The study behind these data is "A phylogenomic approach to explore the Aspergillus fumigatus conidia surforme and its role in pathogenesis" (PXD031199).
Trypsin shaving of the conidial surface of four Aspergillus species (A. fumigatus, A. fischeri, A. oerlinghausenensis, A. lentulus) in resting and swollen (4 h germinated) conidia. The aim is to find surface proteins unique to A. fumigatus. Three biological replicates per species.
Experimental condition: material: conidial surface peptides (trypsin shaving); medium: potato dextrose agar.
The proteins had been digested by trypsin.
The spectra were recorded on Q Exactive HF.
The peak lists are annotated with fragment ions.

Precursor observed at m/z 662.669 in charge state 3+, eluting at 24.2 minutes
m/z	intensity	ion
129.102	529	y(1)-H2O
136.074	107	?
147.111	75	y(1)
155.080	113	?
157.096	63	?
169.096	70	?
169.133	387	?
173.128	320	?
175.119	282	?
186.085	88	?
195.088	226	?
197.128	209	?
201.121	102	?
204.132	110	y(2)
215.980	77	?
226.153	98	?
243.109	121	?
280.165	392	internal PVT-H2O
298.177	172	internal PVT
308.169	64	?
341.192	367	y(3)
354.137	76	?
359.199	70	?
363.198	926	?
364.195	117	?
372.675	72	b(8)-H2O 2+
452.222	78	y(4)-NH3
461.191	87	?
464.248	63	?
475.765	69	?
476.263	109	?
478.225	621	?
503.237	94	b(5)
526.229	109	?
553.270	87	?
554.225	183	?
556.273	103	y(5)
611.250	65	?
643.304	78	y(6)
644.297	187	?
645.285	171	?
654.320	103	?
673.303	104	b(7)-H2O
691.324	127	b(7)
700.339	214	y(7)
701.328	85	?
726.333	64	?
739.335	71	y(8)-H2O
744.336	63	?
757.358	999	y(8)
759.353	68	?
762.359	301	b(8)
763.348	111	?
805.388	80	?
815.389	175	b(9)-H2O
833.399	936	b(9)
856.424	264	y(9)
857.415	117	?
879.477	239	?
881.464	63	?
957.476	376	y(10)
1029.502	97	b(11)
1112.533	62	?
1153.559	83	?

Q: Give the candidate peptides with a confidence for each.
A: KSATDSTAAPVTVGGSSQHGK 99%

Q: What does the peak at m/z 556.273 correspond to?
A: m/z 556.273 is labelled y(5), which refers to the last 5 residues (SQHGK), charge 1+.

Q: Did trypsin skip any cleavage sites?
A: Missed cleavages: 1; C-terminal to K1.

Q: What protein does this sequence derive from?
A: MIF4G domain-containing protein (CNMCM8927_003300, A0AAN5YWZ3, Aspergillus lentulus), residues 55 to 75; number of other genes with the same peptide: 4.

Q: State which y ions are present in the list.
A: y1, y2, y3, y5, y6, y7, y8, y9 and y10.